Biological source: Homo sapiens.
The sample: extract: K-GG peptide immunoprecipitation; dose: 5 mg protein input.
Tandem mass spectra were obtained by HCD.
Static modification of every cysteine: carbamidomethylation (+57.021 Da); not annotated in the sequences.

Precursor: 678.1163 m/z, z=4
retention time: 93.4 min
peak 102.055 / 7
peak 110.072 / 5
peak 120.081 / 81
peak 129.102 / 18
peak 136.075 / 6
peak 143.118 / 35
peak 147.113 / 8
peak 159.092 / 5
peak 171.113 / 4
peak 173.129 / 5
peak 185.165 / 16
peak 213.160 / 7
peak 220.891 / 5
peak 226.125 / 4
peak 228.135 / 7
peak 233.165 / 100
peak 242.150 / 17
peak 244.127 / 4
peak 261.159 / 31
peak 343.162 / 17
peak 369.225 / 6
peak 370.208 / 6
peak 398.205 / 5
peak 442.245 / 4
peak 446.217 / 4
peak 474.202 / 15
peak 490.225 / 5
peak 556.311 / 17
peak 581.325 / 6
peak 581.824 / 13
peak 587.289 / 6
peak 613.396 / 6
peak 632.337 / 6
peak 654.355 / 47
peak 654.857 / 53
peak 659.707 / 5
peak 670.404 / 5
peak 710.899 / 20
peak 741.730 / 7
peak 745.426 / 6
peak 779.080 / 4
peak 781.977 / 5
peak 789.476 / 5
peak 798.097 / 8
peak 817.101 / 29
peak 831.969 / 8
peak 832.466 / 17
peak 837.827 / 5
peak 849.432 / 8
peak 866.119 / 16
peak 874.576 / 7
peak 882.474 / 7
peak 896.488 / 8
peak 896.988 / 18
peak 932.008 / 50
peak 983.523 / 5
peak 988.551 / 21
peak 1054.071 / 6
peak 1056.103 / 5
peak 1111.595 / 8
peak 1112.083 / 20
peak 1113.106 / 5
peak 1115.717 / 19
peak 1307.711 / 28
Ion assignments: y(12)^3+ (442.245) | y(15)^2+ +KLP (831.969) | y(16)^2+ +E (896.488) | y(17)^2+ +A (932.008) | y(18)^2+ +L (988.551) | y(19)^2+ +M (1054.071) | y(20)^2+ +D (1111.595) | y(21)^3+ +L (779.080) | y(22)^3+ +G (798.097) | y(23)^3+ +G (817.101) | y(24)^3+ +F (866.119) | b(2) +IF (261.159) | y(12)-17 (1307.711) | y(12)-17^2+ (654.355) | a(2) (233.165) | int. GL-28 (143.118) | int. GL (171.113) | imm. E (102.055) | imm. H (110.072) | imm. F (120.081) | y(12)-17^2+ isotope (654.857)
Assignment: IFGGLDMLAEKLPNLTHLN(+0.98)LSGNKL
Certainty: unlikely
Alternatives: IFGGLDMLAEKLPN(+0.98)LTHLNLSGNKL [unlikely]; IFGGLDMLAEKLPNLTHLNLSGN(+0.98)KL [unlikely]
The doubt is over which residue is modified.
Source protein: Acidic leucine-rich nuclear phosphoprotein 32 family member B (ANP32B, Q92688)
Protein positions: 76-100
Species: Homo sapiens
Measured neutral mass: 2708.436 Da